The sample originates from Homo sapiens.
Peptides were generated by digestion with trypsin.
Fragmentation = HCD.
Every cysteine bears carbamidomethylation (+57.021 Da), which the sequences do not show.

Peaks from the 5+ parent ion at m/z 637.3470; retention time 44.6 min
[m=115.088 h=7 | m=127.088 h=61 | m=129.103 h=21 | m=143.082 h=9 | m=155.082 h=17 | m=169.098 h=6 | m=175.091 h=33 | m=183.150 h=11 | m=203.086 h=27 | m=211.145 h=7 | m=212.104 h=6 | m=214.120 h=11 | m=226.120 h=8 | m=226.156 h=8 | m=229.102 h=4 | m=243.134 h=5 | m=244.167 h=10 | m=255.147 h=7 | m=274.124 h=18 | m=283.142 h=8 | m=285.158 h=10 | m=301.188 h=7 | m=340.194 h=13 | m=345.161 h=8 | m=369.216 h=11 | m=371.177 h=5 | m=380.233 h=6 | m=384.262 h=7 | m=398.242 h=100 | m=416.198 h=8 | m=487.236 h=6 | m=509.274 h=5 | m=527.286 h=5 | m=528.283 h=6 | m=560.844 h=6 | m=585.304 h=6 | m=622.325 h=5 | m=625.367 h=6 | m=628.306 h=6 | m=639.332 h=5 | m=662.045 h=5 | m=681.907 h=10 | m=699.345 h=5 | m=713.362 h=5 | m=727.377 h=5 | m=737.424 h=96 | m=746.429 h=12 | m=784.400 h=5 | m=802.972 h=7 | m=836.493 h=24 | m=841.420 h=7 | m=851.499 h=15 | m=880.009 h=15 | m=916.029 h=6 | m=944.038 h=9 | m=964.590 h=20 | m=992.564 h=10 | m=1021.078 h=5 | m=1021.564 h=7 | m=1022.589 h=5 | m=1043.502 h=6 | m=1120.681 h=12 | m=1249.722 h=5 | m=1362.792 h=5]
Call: AMAAAAQDKGQVGPGAGPLELEGVKVPLEPGPK
Certainty: near certain
Also possible: none close
Chemical formula: C140H232N38O44S
Intensity explained: 86%
Bond coverage: 23 of 32
Protein's organism: Homo sapiens
Precursor neutral mass: 3181.699 Da
Order not fixed by the main ion series: A1-M2, Q7-Q11, G15-A16, G23-V24, P27-L28, P32-K33
Explained peaks: 115.088 = AA-CO internal, 127.088 = GP-CO internal, 129.103 = y1-H2O, 143.082 = AA internal, 155.082 = GP internal, 175.091 = a2, 183.150 = PL-CO internal, 203.086 = b2, 211.145 = PL internal, 212.104 = GPG internal, 214.120 = AAA internal, 226.120 = PGA internal, 226.156 = y2-H2O, 243.134 = LE internal, 244.167 = y2, 274.124 = b3, 283.142 = GPGA internal, 285.158 = GQV internal, 301.188 = y3, 345.161 = b4, 369.216 = y7++, 380.233 = y4-H2O, 384.262 = GVKV internal, 398.242 = y4, 416.198 = b5, 487.236 = b6, 509.274 = y5-H2O, 527.286 = y5, 560.844 = y11++, 625.367 = y12++, 662.045 = y20+++, 681.907 = y13++, 737.424 = y7, 746.429 = y14++, 802.972 = y15++, 836.493 = y8, 851.499 = y16++, 880.009 = y17++, 944.038 = y19++, 964.590 = y9, 992.564 = y20++, 1021.078 = y21++, 1043.502 = b11, 1120.681 = y11, 1249.722 = y12